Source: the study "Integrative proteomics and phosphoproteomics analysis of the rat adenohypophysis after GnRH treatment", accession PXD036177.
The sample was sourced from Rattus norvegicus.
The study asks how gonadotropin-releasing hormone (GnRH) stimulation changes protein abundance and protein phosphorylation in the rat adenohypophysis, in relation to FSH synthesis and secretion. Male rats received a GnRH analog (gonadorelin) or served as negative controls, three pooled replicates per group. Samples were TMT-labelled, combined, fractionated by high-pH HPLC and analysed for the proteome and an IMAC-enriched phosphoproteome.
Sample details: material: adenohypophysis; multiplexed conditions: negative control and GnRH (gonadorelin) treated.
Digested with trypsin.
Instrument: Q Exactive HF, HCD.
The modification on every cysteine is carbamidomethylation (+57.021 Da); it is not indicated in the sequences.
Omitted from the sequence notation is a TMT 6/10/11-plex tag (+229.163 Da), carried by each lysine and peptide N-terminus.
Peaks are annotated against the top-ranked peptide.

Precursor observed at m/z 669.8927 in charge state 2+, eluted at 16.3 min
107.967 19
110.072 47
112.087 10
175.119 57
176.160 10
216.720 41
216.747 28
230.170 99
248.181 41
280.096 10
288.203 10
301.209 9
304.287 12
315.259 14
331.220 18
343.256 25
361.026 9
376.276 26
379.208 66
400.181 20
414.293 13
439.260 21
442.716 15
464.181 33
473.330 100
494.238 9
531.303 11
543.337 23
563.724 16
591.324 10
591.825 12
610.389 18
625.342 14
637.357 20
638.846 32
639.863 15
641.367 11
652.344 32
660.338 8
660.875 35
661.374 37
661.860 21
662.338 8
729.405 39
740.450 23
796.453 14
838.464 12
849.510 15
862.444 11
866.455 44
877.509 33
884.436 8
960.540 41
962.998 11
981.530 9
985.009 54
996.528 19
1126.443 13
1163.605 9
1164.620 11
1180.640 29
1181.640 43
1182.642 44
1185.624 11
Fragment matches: 376.276 y1, 473.330 y2, 610.389 y3, 796.453 y5, 996.528 y7, 343.256 b1, 414.293 b2, 543.337 b3, 729.405 b5, 866.455 b6, 315.259 a1, 838.464 a6, 661.374 precursor-NH3++, 110.072 imm H, 230.170 intact tag
Top candidate: IAEGEHPK, 0.99
PTMs: only the fixed ones
Chemical formula: C54[13C]8H101N13[15N]2O17
Mass error: -0.0 ppm
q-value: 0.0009
Observed mass: 1337.771 Da
Residues the ladder does not order: G4-E5